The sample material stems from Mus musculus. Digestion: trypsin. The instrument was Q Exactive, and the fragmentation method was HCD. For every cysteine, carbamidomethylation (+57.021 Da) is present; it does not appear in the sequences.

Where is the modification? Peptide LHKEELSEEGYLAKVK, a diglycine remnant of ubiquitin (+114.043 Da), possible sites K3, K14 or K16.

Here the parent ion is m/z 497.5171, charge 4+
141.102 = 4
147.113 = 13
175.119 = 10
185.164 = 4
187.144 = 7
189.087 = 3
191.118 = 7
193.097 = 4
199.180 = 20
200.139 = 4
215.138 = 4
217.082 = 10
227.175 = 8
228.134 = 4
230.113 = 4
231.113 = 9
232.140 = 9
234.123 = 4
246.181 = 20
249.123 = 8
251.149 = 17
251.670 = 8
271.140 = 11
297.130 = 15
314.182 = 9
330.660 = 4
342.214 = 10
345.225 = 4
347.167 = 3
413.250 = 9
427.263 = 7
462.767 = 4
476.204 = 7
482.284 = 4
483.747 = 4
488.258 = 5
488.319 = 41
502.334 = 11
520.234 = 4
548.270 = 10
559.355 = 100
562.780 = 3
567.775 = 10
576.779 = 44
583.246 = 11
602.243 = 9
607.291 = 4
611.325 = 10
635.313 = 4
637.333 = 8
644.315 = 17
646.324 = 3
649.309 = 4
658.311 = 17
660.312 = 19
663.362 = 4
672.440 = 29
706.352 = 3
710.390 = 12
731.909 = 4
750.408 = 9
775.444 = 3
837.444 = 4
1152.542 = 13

The modification is placed on K14, which gives LHKEELSEEGYLAK(gg)VK. K14 fits y1 at 147.113 and y2 at 246.181; the alternative, K16, fails to. With the modification on K14 there is a fit to y3 at 488.319, y4 at 559.355 and b10++ at 576.779; with it on K3 there is not.

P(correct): 99%
Fragment ions: y1 147.113, y2 246.181, y3 488.319, y4 559.355, y5 672.440, b2 251.149, b5 637.333, b6 750.408, b7 837.444, b8++ 483.747, b9++ 548.270, b10 1152.542, b10++ 576.779, b11++ 658.311, b10-H2O++ 567.775, b11-H2O++ 649.309, int(SE-CO) 189.087, int(SE) 217.082, int(AK(gg)) 314.182, int(K(gg)V) 342.214, int(AK(gg)V) 413.250, int(LAK(gg)) 427.263